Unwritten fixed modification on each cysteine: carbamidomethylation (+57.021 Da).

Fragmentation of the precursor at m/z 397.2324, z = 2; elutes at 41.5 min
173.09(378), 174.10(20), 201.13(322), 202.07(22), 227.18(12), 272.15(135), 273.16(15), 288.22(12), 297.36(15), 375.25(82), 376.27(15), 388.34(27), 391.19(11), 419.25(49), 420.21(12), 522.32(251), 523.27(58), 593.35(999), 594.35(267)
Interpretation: SLAFSLR
P(correct): 0.99
Not ruled out: none
Modifications: none; Elemental formula: C36H60N10O10; Calculated monoisotopic mass: 792.4494 Da; Mass error: +1.1 ppm; Bond coverage: 4 of 6; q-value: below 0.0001; Species: Cutibacterium granulosum; Observed mass: 792.450 Da
Ions assigned:
173.09,a(2)
201.13,b(2)
272.15,b(3)
288.22,y(2)
375.25,y(3)
376.27,y(3) 13C
388.34,prec-H2O 2+
419.25,b(4)
420.21,b(4) 13C
522.32,y(4)
523.27,y(4) 13C
593.35,y(5)
594.35,y(5) 13C

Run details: Sample origin: Cutibacterium granulosum DSM 20700. Digest: trypsin. Instrument: Orbitrap Fusion Lumos (fragmentation by CID). The fragment scans are low resolution (about ±0.5 m/z).